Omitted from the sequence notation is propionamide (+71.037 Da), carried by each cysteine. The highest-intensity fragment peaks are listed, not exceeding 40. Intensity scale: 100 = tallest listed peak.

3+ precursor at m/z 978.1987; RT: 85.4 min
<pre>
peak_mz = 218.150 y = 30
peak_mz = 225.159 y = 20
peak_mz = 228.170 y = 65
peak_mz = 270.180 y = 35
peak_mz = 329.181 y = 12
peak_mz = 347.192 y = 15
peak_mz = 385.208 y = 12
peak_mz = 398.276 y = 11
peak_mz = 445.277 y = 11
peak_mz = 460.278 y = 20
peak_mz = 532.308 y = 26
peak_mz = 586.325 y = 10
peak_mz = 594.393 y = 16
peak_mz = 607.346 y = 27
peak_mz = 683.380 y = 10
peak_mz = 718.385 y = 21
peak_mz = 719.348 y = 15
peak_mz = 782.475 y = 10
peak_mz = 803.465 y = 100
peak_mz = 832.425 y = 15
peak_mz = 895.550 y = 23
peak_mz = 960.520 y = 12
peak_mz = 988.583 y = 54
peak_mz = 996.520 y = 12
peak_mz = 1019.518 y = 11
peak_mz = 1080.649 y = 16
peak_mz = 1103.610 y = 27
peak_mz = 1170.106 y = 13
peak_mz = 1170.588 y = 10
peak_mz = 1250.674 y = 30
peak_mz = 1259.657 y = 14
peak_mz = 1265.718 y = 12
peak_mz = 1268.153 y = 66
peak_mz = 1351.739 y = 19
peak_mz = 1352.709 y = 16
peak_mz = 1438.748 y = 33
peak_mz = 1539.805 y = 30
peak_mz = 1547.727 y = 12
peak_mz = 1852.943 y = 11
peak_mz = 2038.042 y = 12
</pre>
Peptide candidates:
1. VAVKPVSTIGQGQQTSTFDGKPVFLEAK - 99%
Calculated monoisotopic mass: 2931.5706 Da | Precursor error: +1.3 ppm | Explained intensity: 83% | Bond coverage: 18 of 27 | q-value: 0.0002 | Neutral mass: 2931.574 Da
What each peak is:
  218.150 y2
  347.192 y3
  460.278 y4
  607.346 y5
  803.465 y7
  988.583 y9
  1103.610 y10
  1250.674 y11
  1351.739 y12
  1438.748 y13
  1539.805 y14
  1852.943 y17
  2038.042 y19
  1019.518 y19++
  1170.106 y22++
  1268.153 y24++
  270.180 b3
  398.276 b4
  594.393 b6
  782.475 b8
  895.550 b9
  1080.649 b11
  1265.718 b13
  329.181 y3-H2O
  1259.657 y24-NH3++
  532.308 b11-NH3++
  228.170 internal-VK
  385.208 internal-PVST
  586.325 internal-PVFLE

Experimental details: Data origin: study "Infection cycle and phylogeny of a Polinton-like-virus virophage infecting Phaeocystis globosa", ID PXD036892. Experimental condition: method: Q Exactive HF. Cleaved with trypsin. Peptides were fragmented with HCD.